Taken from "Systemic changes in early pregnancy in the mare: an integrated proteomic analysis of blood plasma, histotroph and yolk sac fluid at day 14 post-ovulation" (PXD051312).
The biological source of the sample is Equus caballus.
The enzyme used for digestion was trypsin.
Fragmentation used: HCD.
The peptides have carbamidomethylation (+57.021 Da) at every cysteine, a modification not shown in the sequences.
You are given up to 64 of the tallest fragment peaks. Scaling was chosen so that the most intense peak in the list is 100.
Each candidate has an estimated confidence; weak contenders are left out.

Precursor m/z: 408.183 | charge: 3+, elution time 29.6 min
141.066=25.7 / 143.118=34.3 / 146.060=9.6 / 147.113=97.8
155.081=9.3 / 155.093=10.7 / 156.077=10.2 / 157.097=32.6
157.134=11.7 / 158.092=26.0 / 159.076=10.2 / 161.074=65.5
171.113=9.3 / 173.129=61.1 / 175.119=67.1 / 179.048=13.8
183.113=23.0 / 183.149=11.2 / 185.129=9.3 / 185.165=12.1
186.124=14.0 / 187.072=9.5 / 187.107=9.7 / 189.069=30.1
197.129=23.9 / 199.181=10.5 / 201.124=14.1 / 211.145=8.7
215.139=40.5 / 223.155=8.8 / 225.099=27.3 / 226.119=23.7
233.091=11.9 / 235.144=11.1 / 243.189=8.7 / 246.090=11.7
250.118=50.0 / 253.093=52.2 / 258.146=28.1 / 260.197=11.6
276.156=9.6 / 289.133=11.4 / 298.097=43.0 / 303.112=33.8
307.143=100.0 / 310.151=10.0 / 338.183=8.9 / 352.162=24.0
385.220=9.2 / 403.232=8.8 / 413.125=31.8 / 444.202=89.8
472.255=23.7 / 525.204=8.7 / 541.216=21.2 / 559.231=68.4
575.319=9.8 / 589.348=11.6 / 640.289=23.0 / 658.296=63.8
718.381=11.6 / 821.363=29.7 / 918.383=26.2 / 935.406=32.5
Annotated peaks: y1 (147.113); y2 (307.143); y3 (444.202); y4 (559.231); y5 (658.296); y6 (821.363); y7 (935.406); b2 (157.097); y2-H2O (289.133); y4-H2O (541.216); y5-H2O (640.289); y7-NH3 (918.383); internal GMN (303.112); internal VDH (352.162); internal DHC (413.125)
Peptide candidates:
#1 VGMNYVDHCK - 99%
Modifications: only the fixed ones
Explained intensity: 41%
Cleavages seen: 8 of 9
Protein's organism: Equus caballus
Termini: one end was not made by the enzyme